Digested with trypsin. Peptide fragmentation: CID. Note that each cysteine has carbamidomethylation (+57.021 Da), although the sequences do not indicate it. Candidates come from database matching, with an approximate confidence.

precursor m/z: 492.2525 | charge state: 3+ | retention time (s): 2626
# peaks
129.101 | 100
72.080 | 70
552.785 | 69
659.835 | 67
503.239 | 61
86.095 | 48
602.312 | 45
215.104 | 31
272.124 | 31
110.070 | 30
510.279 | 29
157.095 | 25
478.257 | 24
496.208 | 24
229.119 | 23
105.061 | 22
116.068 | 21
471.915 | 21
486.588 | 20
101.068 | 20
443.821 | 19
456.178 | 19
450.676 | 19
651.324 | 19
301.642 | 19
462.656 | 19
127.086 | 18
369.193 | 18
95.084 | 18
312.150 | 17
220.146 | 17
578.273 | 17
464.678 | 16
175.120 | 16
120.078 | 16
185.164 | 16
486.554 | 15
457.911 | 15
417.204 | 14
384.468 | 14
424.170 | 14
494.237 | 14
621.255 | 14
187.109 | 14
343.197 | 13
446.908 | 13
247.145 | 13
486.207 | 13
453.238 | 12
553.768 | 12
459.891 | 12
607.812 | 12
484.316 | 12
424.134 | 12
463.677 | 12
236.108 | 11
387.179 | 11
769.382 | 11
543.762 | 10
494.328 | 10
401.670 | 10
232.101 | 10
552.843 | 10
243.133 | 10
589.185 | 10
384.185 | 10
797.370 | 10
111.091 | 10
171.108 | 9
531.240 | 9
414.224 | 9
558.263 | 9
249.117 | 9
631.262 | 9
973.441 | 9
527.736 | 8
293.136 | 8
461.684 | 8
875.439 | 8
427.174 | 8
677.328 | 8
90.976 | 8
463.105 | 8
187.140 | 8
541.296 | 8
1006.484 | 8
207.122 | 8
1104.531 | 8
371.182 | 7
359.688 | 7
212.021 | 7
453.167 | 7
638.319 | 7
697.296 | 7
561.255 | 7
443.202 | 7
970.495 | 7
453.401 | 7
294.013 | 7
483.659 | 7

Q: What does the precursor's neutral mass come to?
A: The calculation (m/z − 1.00728) × 3 returns 1473.736 Da.

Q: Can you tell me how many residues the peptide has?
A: Residues: 13.

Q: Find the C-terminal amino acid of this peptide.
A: Arginine, symbol R.

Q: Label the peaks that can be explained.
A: 129.10 is a1, 72.08 is immonium V, 552.79 is y10++, 659.84 is y12++, 503.24 is y9++, 86.10 is immonium L/I, 602.31 is y11++, 272.12 is b2, 110.07 is immonium H, 510.28 is y4, 157.10 is b1, 651.32 is y12-NH3++, 175.12 is y1, 417.20 is y7++, 494.24 is y9-H2O++, 343.20 is a3, 541.30 is b5, 359.69 is y6++

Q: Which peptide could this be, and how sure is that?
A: (+43.01)-IDVVATDHAPHTR (probable)

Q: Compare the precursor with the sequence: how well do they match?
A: +2.2 ppm, based on a calculated m/z of 492.2514.

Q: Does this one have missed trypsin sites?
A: No missed cleavages.